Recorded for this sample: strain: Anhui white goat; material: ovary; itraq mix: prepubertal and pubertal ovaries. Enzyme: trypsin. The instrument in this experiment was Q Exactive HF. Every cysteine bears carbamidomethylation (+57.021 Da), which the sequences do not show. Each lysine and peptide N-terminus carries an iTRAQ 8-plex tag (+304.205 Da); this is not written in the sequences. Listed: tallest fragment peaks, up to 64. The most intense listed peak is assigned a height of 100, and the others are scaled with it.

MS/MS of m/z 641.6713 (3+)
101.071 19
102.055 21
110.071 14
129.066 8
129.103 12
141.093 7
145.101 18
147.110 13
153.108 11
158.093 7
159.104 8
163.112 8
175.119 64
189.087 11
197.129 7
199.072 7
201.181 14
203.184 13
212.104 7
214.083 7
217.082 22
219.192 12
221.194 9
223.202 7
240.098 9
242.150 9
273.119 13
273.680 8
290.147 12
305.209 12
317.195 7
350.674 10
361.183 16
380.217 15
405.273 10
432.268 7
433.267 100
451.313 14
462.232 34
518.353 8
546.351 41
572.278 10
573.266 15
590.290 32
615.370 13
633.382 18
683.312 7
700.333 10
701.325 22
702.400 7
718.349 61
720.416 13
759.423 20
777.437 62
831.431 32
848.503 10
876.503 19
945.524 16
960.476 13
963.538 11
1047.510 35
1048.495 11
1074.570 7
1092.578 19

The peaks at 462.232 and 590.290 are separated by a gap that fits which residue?
gap=128.058; residue=glutamine (Q); residue mass=128.059

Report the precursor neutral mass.
1921.992 Da, i.e. (m/z − 1.00728) × 3.

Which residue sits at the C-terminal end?
R = arginine.

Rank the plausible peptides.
{"QLSSGVSEIQQTADR": "secure, 99%"}

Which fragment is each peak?
101.07: imm(Q), 102.06: imm(E), 158.09: y1-NH3, 175.12: y1, 189.09: int SE-CO, 199.07: int SE-H2O, 217.08: int SE, 242.15: int IQ, 273.12: y2-NH3, 290.15: y2, 350.67: y6-H2O^2, 361.18: y3, 405.27: a1, 433.27: b1, 462.23: y4, 518.35: a2, 546.35: b2, 572.28: y5-H2O, 573.27: y5-NH3, 590.29: y5, 615.37: b3-H2O, 633.38: b3, 700.33: y6-H2O, 701.33: y6-NH3, 702.40: b4-H2O, 718.35: y6, 720.42: b4, 759.42: b5-H2O, 777.44: b5, 831.43: y7, 876.50: b6, 945.52: b7-H2O, 960.48: y8, 963.54: b7, 1047.51: y9, 1074.57: b8-H2O, 1092.58: b8

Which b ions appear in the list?
b1, b2, b3, b4, b5, b6, b7 and b8.

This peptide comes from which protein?
SHSP domain-containing protein (A0A8C2S7Y3), residues 76 to 90 (shared; other genes: 5).

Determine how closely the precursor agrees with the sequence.
Calculation gives m/z 641.6743, hence an error of -4.7 ppm.